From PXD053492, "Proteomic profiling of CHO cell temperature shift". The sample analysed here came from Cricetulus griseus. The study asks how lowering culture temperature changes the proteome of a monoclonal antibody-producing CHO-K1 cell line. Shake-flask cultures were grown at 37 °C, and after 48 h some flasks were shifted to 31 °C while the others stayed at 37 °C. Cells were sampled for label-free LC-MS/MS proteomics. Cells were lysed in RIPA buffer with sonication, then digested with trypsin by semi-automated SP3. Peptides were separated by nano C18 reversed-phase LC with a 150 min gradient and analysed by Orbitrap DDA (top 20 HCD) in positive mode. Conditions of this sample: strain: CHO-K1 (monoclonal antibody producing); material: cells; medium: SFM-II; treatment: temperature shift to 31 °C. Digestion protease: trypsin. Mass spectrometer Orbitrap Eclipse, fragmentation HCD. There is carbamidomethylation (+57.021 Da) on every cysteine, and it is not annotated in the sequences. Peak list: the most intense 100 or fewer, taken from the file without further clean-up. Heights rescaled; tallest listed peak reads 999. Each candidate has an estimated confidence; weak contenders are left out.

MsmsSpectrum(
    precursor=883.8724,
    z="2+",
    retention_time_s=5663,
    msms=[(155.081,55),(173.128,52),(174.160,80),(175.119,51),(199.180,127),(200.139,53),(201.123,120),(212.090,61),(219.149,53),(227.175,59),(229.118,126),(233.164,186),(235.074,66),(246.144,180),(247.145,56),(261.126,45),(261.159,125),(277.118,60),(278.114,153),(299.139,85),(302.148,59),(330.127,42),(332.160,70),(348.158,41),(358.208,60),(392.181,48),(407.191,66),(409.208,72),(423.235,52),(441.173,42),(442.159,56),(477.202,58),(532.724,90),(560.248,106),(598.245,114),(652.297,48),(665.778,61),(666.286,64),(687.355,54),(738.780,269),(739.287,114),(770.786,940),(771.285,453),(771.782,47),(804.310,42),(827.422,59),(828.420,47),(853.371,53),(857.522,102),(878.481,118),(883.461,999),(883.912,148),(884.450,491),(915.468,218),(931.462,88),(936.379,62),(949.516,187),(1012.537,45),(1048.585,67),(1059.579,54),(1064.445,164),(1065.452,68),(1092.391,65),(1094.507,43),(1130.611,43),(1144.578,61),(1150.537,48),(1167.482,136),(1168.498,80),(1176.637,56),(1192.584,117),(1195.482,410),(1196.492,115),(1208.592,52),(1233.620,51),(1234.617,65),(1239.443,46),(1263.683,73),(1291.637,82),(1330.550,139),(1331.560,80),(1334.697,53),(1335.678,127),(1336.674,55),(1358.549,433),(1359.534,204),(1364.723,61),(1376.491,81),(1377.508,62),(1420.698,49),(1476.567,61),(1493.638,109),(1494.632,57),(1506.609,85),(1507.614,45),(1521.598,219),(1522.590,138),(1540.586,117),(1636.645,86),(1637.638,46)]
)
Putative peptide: LFECDRDQMYYNL (almost certain, 99%)
Modified residues: only the fixed ones; Molecular formula: C77H111N19O25S2; Precursor error: -7.8 ppm; Explained intensity: 29%; Bonds covered: 6 of 12; From protein: Leucine-rich PPR motif-containing protein, mitochondrial (Lrpprc, G3GV47); Protein positions: 948-960
Explained peaks: b(10) 1358.549, b(9) 1195.482, b(11) 1521.598, y(10)-H2O 1359.534, a(2) 233.164, y(2) 246.144, b(8) 1064.445, a(10) 1330.550, b(11) M+1 1522.590, y(2)-NH3 229.118, b(2) 261.159, b(9) M+1 1196.492, b(9)++ 598.245, b(8)++ 532.724, y(12)-NH3 1636.645, y(11) 1506.609, a(10) M+1 1331.560, y(3) 409.208, b(8) M+1 1065.452, b(7) 936.379, y(2) M+1 247.145, y(3)-NH3 392.181, y(12)-NH3 M+1 1637.638, y(11) M+1 1507.614, internal-YYN 441.173